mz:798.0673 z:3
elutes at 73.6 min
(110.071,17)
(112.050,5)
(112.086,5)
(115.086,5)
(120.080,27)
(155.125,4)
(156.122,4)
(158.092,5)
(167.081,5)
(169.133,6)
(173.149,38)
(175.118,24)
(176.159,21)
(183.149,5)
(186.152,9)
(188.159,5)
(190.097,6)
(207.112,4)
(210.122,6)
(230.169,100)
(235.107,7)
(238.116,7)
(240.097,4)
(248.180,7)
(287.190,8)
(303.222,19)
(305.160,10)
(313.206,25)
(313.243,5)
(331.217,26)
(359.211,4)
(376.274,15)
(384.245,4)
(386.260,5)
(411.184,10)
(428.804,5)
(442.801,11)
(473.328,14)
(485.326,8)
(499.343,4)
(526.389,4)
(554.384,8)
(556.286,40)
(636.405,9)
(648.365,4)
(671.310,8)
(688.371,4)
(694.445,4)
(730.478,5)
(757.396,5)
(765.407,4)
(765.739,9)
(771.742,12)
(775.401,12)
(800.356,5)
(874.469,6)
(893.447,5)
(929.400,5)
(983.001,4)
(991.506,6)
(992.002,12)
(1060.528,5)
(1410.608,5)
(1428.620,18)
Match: [TMT6plex]-T[Phospho]PVK[TMT6plex]PSSVEEEDSFFR (fair) / [TMT6plex]-TPVK[TMT6plex]PSS[Phospho]VEEEDSFFR (speculative) / [TMT6plex]-TPVK[TMT6plex]PS[Phospho]SVEEEDSFFR (speculative)
Localization is not certain.
From protein: AF4/FMR2 family member 4 (AFF4, Q9UHB7) | Residues: 674-689 | Species: Homo sapiens | Observed mass: 2391.180 Da
Fragment ions, assuming the first: 112.086 -> imm. R-NH3; 120.080 -> imm. F; 158.092 -> y1-NH3; 175.118 -> y1; 230.169 -> intact tag; 305.160 -> y2-NH3; 411.184 -> b1; 554.384 -> internal-PVK[TMT6plex]; 556.286 -> y4; 671.310 -> y5; 765.407 -> precursor-H3PO4³⁺; 765.739 -> precursor-H3PO4³⁺ 13C; 800.356 -> y6; 893.447 -> y13²⁺; 929.400 -> y7; 991.506 -> y15²⁺; 992.002 -> y15²⁺ 13C; 1410.608 -> y12-H2O; 1428.620 -> y12

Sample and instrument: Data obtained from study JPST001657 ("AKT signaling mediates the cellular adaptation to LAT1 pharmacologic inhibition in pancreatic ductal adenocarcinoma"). Sample source (organism): Homo sapiens. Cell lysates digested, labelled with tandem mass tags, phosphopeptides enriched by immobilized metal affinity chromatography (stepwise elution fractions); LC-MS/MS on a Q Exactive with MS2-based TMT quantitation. Proteolysis was carried out with trypsin. Data acquired on Q Exactive.